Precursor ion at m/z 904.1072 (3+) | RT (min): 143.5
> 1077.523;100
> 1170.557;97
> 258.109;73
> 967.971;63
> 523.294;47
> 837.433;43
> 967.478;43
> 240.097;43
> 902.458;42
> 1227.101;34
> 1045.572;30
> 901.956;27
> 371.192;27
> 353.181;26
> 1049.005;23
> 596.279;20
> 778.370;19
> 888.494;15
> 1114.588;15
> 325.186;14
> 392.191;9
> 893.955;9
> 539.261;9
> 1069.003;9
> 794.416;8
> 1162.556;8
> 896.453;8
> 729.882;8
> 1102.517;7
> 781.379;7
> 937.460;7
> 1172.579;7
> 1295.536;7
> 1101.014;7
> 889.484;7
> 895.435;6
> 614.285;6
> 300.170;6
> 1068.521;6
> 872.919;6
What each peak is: 240.097 b2-H2O, 258.109 b2, 300.170 int. IW, 353.181 b3-H2O, 371.192 b3, 523.294 y8(2+), 539.261 b4-H2O, 596.279 b5-H2O, 729.882 y12(2+), 837.433 y14(2+), 901.956 y15(2+), 902.458 y15(2+)+i, 967.478 y16(2+), 967.971 y16(2+)+i, 1045.572 y8, 1049.005 y17(2+), 1068.521 y18-H2O(2+), 1069.003 y18-NH3(2+), 1077.523 y18(2+), 1170.557 y19(2+), 1227.101 y20(2+)
Candidate peptides:
1. EQIWGYMESQNLADFPRPVHHR [0.90]
Mods: none
Formula: C121H176N36O34S
Cleavages seen: 9 of 21
Protein match: Methenyltetrahydrofolate synthase domain-containing protein (MTHFSD, Q2M296)
Organism: Homo sapiens
Neutral mass: 2709.300 Da

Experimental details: The sample under study is from Homo sapiens. Digestion of the proteins employed trypsin. The spectra were recorded with HCD fragmentation.